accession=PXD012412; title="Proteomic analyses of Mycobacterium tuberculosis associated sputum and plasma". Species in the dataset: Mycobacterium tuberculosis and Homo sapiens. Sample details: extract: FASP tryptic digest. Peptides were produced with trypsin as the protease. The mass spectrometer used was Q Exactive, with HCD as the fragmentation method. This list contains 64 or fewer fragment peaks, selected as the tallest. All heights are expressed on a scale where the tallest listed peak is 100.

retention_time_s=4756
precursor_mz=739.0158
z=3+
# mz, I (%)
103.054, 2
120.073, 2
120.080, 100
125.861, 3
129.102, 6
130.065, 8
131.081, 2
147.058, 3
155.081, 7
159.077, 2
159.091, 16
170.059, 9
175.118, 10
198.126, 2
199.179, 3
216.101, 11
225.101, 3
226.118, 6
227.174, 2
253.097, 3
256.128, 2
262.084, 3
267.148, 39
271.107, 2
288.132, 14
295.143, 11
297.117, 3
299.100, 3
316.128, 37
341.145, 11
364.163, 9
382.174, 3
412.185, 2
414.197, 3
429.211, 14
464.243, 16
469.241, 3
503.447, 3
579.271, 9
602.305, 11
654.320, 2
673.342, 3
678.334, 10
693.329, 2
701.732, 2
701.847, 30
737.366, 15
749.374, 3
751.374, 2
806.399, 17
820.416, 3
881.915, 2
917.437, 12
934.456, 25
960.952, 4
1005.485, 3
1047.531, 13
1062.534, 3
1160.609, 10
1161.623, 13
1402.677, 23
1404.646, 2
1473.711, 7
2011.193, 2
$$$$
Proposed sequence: FFSASC[Propionamide]VPGADKGQFPNLCR
Reliability: 70%
Other possibilities: other (30%)
Fragment assignments: 120.080 = immonium F | 267.148 = a2 | 701.847 = y13 2+ | 934.456 = y8 | 1402.677 = y13 | 917.437 = y17 2+ | 602.305 = y5 | 295.143 = b2 | 341.145 = internal PGAD | 175.118 = y1 | 364.163 = b3-H2O | 155.081 = internal PG | 226.118 = internal PGA | 960.952 = y18 2+ | 749.374 = y6 | 469.241 = internal PGADK | 382.174 = b3 | 1062.534 = y9 | 262.084 = internal SC[Propionamide] | 159.077 = internal SA | 693.329 = y13-NH3 2+ | 131.081 = internal SA-CO | 881.915 = y16 2+ | 751.374 = y14 2+